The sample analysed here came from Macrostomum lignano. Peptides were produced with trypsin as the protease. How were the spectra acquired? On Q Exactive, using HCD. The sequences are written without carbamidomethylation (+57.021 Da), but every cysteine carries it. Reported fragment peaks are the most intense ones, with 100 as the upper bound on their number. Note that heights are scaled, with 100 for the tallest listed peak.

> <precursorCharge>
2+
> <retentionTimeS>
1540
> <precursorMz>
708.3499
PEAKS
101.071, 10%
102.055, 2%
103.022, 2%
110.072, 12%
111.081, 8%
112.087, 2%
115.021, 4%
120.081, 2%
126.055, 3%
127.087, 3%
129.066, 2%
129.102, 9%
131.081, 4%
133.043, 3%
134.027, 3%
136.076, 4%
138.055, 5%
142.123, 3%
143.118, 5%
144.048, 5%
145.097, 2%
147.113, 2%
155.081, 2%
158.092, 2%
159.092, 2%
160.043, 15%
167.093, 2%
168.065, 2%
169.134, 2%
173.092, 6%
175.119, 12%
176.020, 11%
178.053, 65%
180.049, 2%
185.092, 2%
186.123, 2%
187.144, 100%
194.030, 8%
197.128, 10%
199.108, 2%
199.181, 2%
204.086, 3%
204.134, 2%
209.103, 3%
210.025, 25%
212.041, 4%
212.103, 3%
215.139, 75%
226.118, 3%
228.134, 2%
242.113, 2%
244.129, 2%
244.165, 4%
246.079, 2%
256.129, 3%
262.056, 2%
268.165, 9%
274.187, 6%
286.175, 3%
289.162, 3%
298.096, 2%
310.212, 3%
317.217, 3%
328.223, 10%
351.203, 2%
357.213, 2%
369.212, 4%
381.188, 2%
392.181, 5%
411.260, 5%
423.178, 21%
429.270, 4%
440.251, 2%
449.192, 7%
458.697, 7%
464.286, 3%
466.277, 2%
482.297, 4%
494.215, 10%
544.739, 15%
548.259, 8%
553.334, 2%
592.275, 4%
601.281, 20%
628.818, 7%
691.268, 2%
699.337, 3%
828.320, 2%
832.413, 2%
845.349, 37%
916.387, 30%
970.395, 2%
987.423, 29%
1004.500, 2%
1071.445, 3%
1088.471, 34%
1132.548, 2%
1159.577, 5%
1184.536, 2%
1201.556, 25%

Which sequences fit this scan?
TILTAAHCVCNR
Confidence: 99%
Not ruled out: none in contention

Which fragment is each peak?
110.072 -> immonium H, 112.087 -> immonium R-NH3, 133.043 -> immonium C(cam), 145.097 -> internal TA-CO, 155.081 -> internal TA-H2O, 158.092 -> y1-NH3, 173.092 -> internal TA, 175.119 -> y1, 187.144 -> a2, 197.128 -> b2-H2O, 209.103 -> internal AH, 215.139 -> b2, 226.118 -> internal TAA-H2O, 244.129 -> internal TAA, 268.165 -> internal LTA-H2O, 286.175 -> internal LTA, 289.162 -> y2, 298.096 -> internal HC, 310.212 -> b3-H2O, 328.223 -> b3, 357.213 -> internal LTAA, 381.188 -> internal TAAH, 411.260 -> b4-H2O, 423.178 -> y6++, 429.270 -> b4, 449.192 -> y3, 458.697 -> y7++, 482.297 -> b5-H2O, 494.215 -> y8++, 544.739 -> y9++, 548.259 -> y4, 553.334 -> b6-H2O, 592.275 -> y10-H2O++, 601.281 -> y10++, 691.268 -> y5-NH3, 699.337 -> precursor-H2O++, 828.320 -> y6-NH3, 845.349 -> y6, 916.387 -> y7, 970.395 -> y8-NH3, 987.423 -> y8, 1071.445 -> y9-NH3, 1088.471 -> y9, 1184.536 -> y10-NH3, 1201.556 -> y10

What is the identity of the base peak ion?
The signal at m/z 187.144 corresponds to a2, namely the first 2 residues (TI), charge 1+, minus CO.